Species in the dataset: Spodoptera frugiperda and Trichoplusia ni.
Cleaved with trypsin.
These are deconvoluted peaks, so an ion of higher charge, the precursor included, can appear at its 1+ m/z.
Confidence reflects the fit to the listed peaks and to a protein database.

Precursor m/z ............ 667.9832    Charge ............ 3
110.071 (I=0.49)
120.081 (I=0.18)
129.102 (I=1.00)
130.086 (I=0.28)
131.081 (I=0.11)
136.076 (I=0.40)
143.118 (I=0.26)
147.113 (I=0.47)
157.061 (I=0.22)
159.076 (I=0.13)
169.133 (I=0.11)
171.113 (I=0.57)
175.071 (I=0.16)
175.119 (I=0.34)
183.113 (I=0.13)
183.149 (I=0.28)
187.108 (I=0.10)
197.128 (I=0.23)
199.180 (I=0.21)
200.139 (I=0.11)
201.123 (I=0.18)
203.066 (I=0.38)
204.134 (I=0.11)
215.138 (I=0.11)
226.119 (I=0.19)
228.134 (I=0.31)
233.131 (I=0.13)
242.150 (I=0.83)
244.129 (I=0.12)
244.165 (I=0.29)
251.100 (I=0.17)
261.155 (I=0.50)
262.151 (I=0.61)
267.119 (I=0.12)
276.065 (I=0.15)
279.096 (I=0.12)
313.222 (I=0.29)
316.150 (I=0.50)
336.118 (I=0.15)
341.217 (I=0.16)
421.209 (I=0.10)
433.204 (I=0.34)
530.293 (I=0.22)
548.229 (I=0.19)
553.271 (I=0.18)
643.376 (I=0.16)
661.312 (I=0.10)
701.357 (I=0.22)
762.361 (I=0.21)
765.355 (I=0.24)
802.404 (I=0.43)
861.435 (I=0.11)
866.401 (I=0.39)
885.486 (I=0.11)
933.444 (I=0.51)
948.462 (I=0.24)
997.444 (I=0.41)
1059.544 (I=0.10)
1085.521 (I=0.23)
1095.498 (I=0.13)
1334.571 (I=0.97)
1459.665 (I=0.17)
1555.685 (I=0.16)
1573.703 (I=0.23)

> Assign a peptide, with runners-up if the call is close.
SDILNGETSHSVTLN[Deamidated]GDNK, probability 0.99

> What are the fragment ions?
{"y1-18": 129.102, "b3": 316.150, "y2": 261.155, "H immonium": 110.071, "y1": 147.113, "b2": 203.066, "y4": 433.204, "y1-17": 130.086, "y9": 948.462, "y15": 1573.703, "y10": 1085.521, "y7": 762.361, "y5": 548.229, "y14": 1459.665, "a2": 175.071, "y15-18": 1555.685, "int. ILN": 341.217, "y2-17": 244.129, "y2^2": 131.081, "y8": 861.435, "y6": 661.312}

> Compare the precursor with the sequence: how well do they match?
Compared with the calculated m/z (667.9835), the error amounts to -0.5 ppm.

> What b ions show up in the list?
b2 and b3.

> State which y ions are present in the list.
y1, y2, y4, y5, y6, y7, y8, y9, y10, y14 and y15.